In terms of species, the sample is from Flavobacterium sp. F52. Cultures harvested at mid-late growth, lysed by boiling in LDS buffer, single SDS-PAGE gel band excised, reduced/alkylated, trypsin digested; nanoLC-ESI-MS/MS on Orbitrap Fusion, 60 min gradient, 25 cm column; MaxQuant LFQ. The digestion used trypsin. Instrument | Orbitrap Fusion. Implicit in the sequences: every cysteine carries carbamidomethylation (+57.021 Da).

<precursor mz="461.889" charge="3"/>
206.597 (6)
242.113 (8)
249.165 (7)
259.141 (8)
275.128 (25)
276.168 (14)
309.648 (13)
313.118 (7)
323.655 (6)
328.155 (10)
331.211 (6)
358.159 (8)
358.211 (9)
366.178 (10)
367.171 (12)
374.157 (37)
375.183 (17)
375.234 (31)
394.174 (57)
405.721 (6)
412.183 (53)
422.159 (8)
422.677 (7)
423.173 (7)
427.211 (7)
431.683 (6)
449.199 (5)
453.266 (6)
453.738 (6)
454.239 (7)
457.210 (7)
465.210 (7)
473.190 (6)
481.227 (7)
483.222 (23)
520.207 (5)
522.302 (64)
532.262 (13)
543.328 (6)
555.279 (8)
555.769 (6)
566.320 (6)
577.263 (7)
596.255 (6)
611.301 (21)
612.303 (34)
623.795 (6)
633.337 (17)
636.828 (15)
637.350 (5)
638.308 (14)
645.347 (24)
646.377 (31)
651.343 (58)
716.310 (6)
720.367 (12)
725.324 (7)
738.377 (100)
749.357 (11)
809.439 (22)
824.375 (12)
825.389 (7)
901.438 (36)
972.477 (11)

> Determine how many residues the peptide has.
Its length is 11 residues.

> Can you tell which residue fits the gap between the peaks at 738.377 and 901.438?
Spacing 163.061 -> tyrosine (Y), residue mass 163.063.

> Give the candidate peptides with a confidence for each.
HHHAYSEFVTR 99%

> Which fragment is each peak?
b3++ at 206.597, b4++ at 242.113, y2-NH3 at 259.141, b2 at 275.128, y2 at 276.168, b6-H2O++ at 358.159, y3-NH3 at 358.211, y3 at 375.234, b3-H2O at 394.174, b3 at 412.183, b7-H2O++ at 422.677, b7++ at 431.683, b4-H2O at 465.210, b4 at 483.222, y4 at 522.302, y9++ at 555.279, y10++ at 623.795, y5-H2O at 633.337, y5 at 651.343, y6-H2O at 720.367, y6 at 738.377, y7 at 901.438, y8 at 972.477

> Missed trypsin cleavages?
No missed cleavages.